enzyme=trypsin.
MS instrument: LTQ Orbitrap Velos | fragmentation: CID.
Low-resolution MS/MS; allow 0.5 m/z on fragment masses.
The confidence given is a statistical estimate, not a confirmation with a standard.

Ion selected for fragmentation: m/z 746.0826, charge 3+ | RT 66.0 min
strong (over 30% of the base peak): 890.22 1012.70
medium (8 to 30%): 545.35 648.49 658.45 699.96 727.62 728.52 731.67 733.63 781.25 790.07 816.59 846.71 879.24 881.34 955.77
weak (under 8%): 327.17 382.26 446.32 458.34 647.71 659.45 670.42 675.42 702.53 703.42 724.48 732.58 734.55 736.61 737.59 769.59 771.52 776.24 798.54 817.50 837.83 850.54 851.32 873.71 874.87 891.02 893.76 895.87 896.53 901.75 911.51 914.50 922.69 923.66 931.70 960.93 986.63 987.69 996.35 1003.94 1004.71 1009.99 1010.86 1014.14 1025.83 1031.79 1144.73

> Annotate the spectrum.
446.32,y4
545.35,y5
658.45,y6
771.52,y7
670.42,y12^2
890.22,y16^2
955.77,y17^2
1012.70,y18^2
327.17,b3
458.34,b4
769.59,b7
733.63,b13^2
790.07,b14^2
846.71,b15^2
1031.79,b19^2
781.25,b14-H2O^2
881.34,y16-H2O^2 or y16-NH3^2
659.45,y6 13C

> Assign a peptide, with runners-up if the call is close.
- VINMPTIKPLDENILVEAAR, 0.99

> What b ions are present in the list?
b3, b4, b7, b13, b14, b15 and b19.

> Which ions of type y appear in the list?
y4, y5, y6, y7, y12, y16, y17 and y18.